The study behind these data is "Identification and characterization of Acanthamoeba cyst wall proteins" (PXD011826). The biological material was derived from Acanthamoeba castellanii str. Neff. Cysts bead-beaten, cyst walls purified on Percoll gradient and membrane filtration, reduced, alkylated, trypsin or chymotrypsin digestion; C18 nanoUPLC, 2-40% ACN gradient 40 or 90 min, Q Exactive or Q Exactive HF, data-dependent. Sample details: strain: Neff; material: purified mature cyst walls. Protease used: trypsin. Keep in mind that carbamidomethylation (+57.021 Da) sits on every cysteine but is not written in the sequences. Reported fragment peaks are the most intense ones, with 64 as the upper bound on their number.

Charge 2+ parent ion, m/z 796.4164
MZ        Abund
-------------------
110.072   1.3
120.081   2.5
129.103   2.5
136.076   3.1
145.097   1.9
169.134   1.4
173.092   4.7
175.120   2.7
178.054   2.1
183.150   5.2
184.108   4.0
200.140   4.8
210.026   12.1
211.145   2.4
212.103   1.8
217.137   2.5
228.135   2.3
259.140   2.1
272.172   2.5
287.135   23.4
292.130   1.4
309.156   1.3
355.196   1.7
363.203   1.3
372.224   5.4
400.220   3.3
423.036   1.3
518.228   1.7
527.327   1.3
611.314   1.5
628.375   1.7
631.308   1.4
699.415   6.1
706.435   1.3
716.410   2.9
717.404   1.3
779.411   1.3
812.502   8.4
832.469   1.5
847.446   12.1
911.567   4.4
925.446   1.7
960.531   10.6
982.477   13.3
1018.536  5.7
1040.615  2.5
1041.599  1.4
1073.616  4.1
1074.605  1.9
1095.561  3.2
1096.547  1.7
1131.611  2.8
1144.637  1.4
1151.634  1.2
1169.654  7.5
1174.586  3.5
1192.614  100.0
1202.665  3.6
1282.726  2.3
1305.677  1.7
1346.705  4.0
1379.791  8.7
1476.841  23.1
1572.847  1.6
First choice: TANIPIGQWTSFTR
Est. probability: 0.99
Mods: none
Bonds covered: 8 of 13
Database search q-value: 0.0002
Source protein: C2 domain containing protein (ACA1_071340, L8HE57)
Location: 93-106
Observed mass: 1590.818 Da
Order not shown by the fragments: T1-A2, Q8-W9, T10-T13
Fragment matches:
1192.614  y(10)
287.135  b(3)
982.477  y(8)
372.224  a(4)
183.150  int(IP-CO)
200.140  int(NI-CO)
173.092  b(2)
400.220  b(4)
1095.561  y(9)
175.120  y(1)
120.081  imm F
211.145  int(IP)
228.135  int(NI)
259.140  a(3)
145.097  a(2)
925.446  y(7)
611.314  y(5)